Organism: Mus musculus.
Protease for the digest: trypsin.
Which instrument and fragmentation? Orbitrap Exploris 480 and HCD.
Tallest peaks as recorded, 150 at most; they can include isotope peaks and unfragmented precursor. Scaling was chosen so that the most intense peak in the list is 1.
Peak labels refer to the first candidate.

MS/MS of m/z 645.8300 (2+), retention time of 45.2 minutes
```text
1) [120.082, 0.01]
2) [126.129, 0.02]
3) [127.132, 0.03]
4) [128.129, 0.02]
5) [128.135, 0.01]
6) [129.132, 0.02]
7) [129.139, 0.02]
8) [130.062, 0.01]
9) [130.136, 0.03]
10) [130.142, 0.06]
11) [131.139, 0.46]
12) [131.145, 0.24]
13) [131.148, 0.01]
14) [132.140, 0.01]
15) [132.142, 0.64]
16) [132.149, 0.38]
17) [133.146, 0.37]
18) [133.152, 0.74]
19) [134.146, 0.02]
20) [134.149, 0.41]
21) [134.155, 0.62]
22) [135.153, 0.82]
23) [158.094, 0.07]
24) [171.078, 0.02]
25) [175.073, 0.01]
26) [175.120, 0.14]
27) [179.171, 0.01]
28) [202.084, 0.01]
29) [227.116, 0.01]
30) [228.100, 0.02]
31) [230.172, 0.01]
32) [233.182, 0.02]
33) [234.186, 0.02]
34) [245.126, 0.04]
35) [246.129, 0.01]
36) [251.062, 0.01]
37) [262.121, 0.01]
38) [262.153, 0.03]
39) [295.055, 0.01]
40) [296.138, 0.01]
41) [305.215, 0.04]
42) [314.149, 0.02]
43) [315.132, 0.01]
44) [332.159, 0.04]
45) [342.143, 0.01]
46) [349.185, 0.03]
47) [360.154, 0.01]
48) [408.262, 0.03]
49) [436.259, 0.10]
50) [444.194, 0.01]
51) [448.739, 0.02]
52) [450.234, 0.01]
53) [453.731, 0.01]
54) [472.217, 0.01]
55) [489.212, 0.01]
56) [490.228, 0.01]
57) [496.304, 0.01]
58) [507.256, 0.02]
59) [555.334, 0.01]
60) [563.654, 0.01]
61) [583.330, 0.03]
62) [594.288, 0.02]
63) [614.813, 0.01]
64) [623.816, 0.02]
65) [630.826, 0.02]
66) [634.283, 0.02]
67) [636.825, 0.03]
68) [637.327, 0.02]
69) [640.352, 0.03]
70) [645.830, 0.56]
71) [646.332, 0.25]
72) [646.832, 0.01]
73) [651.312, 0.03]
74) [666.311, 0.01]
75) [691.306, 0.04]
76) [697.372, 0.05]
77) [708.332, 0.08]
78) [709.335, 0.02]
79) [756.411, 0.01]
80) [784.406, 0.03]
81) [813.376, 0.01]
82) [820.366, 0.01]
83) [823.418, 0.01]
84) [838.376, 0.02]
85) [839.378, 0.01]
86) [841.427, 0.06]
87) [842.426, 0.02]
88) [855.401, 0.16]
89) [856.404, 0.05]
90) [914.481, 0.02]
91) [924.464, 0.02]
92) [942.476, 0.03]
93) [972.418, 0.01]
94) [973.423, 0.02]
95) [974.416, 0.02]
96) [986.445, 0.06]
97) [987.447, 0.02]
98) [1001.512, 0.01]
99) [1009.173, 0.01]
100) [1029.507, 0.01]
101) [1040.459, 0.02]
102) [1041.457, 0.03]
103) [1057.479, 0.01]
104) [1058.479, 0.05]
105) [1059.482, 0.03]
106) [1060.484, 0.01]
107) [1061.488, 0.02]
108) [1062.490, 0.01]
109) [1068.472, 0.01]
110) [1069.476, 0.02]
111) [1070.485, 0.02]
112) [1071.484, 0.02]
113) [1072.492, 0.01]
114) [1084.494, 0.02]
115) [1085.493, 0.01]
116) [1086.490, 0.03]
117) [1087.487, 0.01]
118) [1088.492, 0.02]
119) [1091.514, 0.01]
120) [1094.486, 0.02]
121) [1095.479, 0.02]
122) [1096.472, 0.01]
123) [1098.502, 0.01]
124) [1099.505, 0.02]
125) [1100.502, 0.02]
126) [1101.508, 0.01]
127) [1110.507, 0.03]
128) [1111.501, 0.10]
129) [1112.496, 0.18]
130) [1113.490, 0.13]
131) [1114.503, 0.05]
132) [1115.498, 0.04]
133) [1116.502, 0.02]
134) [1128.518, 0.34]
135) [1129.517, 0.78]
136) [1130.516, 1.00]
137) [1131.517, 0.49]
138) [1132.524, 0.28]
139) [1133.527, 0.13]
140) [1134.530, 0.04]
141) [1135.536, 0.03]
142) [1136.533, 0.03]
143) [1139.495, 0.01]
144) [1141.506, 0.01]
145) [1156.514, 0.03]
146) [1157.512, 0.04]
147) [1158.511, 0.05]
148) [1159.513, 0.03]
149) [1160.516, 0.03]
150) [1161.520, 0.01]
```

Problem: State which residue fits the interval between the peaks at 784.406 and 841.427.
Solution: Spacing 57.021 -> glycine (G), residue mass 57.021.

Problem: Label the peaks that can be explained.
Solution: 175.120 y1; 262.153 y2; 349.185 y3; 450.234 y4; 507.256 y5; 594.288 y6; 651.312 y7; 708.332 y8; 855.401 y9; 436.259 b1; 583.330 b2; 640.352 b3; 697.372 b4; 784.406 b5; 841.427 b6; 942.476 b7; 1029.507 b8; 158.094 y1-17; 245.126 y2-17; 332.159 y3-17; 490.228 y5-17; 634.283 y7-17; 691.306 y8-17; 838.376 y9-17; 823.418 b6-18; 924.464 b7-18; 408.262 a1; 555.334 a2; 756.411 a5; 914.481 a7; 1001.512 a8; 636.825 parent-18(2+); 645.830 parent(2+); 202.084 int GGS; 262.121 int FGG; 120.082 imm(F); 305.215 intact tag; 126.129 reporter ion; 127.132 reporter ion; 128.129 reporter ion; 128.135 reporter ion; 129.132 reporter ion; 129.139 reporter ion; 130.136 reporter ion; 130.142 reporter ion; 131.139 reporter ion; 131.145 reporter ion; 131.148 reporter ion; 132.140 reporter ion; 132.142 reporter ion; 132.149 reporter ion; 133.146 reporter ion; 133.152 reporter ion; 134.146 reporter ion; 134.149 reporter ion; 134.155 reporter ion; 135.153 reporter ion; 246.129 y2-17+i; 637.327 parent-18(2+)+i; 646.332 parent(2+)+i; 646.832 parent(2+)+2i; 709.335 y8+i; 839.378 y9-17+i; 842.426 b6+i; 856.404 y9+i

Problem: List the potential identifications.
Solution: [TMTpro]-MFGGSGTSSR
Assignment confidence: very strong, 99%
Could also be: n/a